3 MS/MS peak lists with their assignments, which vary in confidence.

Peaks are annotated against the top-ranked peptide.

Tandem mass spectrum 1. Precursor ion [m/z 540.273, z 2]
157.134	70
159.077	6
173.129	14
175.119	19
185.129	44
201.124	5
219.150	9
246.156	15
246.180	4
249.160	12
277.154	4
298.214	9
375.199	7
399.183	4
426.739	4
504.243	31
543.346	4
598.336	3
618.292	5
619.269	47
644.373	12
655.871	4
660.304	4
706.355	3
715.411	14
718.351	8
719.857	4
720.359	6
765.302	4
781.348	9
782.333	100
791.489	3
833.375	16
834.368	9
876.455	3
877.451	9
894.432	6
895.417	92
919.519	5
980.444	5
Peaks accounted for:
175.119,y1 +R
246.156,y2 +A
375.199,y3 +E
504.243,y4 +E
619.269,y5 +N(+0.98)
782.333,y6 +Y
895.417,y7 +I
185.129,b2 +AI
298.214,b3 +I
765.302,y6-NH3
157.134,a2
249.160,internal-IY-CO
277.154,internal-IY
Peptide: AIIYN(+0.98)EEAR
Confidence in the match: near certain, 99%
Protein: Chaperonin GroEL (groEL, O67943) | Residues whose order the peaks leave open: A1-I2

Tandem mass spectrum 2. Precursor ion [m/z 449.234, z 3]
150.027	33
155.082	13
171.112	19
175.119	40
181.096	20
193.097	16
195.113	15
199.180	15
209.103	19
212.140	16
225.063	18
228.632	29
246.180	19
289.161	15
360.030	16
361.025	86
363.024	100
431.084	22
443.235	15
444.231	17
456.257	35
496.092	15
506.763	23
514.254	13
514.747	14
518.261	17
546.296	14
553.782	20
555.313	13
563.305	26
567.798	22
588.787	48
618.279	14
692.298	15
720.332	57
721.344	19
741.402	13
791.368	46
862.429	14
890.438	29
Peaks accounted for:
456.257,y4
228.632,y4^2+
720.332,b5
791.368,b6 +A
890.438,b7 +V
514.254,b8^2+ +H
443.235,prec-H2O^3+
Peptide: YRVE(+57.02)DAVHATK
Confidence in the match: long shot, 30%
Next best: (+57.02)-YRVEDAVHATK, long shot, 25%; YRVED(+57.02)AVHATK, long shot, 15%

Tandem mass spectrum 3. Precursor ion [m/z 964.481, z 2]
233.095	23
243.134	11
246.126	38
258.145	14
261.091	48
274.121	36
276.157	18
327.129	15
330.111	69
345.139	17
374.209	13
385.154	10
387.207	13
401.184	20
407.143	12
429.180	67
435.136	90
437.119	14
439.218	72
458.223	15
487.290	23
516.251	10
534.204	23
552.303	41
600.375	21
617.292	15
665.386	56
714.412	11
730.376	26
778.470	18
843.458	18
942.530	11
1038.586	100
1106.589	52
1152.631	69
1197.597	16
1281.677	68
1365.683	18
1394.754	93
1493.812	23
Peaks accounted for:
276.157,y2 +EK
439.218,y3 +Y
552.303,y4 +I
665.386,y5 +L
778.470,y6 +I
1038.586,y8 +PY
1152.631,y9 +N
1281.677,y10 +E
1394.754,y11 +L
1493.812,y12 +V
261.091,b2 +ME
435.136,b3 +C(+71.04)
534.204,b4 +V
258.145,y2-H2O
233.095,a2
407.143,a3
243.134,internal-LE
246.126,internal-C(+71.04)V-CO
274.121,internal-C(+71.04)V
374.209,internal-PYI
387.207,internal-C(+71.04)VL
487.290,internal-PYIL
516.251,internal-EC(+71.04)VL
600.375,internal-PYILI
Peptide: MEC(+71.04)VLENPYILIYEK
Confidence in the match: very likely, 90%
Protein: Chaperonin GroEL (groEL, O67943) | Residues whose order the peaks leave open: M1-E2, P8-Y9, E14-K15

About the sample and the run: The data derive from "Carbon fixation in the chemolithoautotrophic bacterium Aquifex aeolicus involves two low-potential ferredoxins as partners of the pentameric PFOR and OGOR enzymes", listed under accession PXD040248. The origin of the sample is Aquifex aeolicus. Cells lysed, total soluble and membrane proteins solubilised in 5% SDS, trypsin digested on S-Trap micro columns; nano-LC C18 (EASY-spray) on Q Exactive Plus, top-10 data-dependent acquisition, Proteome Discoverer/Sequest search. Recorded for this sample: strain: VF5; material: cells; medium: SME mineral medium with H2/CO2 and thiosulfate; time: late exponential phase; extract: soluble fraction. Peptides were generated by digestion with trypsin. Fragmented by HCD.